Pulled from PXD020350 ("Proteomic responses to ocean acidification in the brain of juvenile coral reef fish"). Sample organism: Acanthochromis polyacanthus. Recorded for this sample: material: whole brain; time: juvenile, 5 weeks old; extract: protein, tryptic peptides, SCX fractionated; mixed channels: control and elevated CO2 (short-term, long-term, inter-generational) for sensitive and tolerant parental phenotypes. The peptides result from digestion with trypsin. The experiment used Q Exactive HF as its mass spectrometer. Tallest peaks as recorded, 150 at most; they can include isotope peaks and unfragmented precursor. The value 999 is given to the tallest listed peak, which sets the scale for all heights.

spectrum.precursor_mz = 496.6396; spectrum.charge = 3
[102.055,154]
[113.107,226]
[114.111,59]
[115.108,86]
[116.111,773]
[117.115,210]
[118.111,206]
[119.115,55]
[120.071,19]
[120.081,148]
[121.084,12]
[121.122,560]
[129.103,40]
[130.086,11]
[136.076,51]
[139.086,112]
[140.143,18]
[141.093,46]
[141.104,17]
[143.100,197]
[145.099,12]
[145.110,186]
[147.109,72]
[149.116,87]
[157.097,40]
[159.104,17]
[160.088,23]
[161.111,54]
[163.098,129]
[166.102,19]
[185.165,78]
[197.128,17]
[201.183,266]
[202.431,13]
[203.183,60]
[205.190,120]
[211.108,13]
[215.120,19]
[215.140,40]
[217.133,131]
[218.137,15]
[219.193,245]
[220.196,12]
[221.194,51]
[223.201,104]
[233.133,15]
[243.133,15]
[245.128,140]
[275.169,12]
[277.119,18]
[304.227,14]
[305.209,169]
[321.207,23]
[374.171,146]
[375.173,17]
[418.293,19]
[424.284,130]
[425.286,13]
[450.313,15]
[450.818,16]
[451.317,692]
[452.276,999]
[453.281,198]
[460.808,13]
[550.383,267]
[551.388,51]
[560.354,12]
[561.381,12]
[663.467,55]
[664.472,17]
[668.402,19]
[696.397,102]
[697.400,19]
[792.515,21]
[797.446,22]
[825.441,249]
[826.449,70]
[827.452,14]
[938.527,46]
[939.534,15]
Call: [+304.2054]-FPFELVK[+304.2054]
Posterior probability: 99%
Elemental formula: C59[13C]14H114N14[15N]2O16
Error: -2.6 ppm
Backbone bonds with an ion: 5 of 6
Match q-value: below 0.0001
Measured neutral mass: 1486.897 Da
Stretches of unproven order: P2-F3
Explained peaks: 451.317 y1; 550.383 y2; 663.467 y3; 792.515 y4; 452.276 b1; 696.397 b3; 825.441 b4; 938.527 b5; 424.284 a1; 668.402 a3; 797.446 a4; 215.140 internal-EL-CO; 217.133 internal-PF-CO; 243.133 internal-EL; 245.128 internal-PF; 277.119 internal-FE; 374.171 internal-PFE; 102.055 immonium E; 305.209 tag ion; 113.107 reporter ion; 114.111 reporter ion; 115.108 reporter ion; 116.111 reporter ion; 117.115 reporter ion; 118.111 reporter ion; 119.115 reporter ion; 121.122 reporter ion; 218.137 internal-PF-CO iso1; 375.173 internal-PFE iso1; 425.286 a1 iso1; 453.281 b1 iso1; 551.388 y2 iso1; 664.472 y3 iso1; 697.400 b3 iso1; 826.449 b4 iso1; 827.452 b4 iso2; 939.534 b5 iso1